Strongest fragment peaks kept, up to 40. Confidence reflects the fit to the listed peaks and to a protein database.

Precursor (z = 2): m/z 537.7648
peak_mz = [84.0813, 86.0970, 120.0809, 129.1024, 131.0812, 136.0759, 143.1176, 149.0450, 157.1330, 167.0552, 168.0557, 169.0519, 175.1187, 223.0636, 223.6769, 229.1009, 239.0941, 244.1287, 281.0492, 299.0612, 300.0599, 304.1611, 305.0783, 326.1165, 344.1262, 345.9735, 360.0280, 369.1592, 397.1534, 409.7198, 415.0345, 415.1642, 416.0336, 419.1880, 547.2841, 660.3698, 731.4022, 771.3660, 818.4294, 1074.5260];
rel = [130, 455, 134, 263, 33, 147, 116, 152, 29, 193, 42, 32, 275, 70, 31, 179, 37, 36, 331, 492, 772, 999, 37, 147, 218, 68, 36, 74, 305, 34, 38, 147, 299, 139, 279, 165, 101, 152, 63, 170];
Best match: C(pyrocam)LSAIKDER (confidence 75%)
Marked peaks: 84.0813 [Imm-K-NH3], 86.0970 [Imm-L/I], 175.1187 [y1], 229.1009 [a2], 244.1287 [int(KD)], 304.1611 [y2], 326.1165 [b3-H2O], 344.1262 [b3], 397.1534 [b4-H2O], 409.7198 [y7++], 415.1642 [b4], 419.1880 [y3], 547.2841 [y4], 660.3698 [y5], 731.4022 [y6], 771.3660 [b7], 818.4294 [y7], 1074.5260 [prec]

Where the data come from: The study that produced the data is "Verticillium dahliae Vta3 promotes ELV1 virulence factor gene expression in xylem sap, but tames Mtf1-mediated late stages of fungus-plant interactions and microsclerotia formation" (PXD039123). Species: Verticillium dahliae JR2. Recorded for this sample: strain: JR2; material: mycelium; medium: potato dextrose medium; time: 5 days growth; extract: GFP-Trap pull-down eluate. For digestion, trypsin was used. The instrument in this experiment was Q Exactive HF. The peak lists were processed by MaxQuant, which moves fragments of known charge to their 1+ m/z.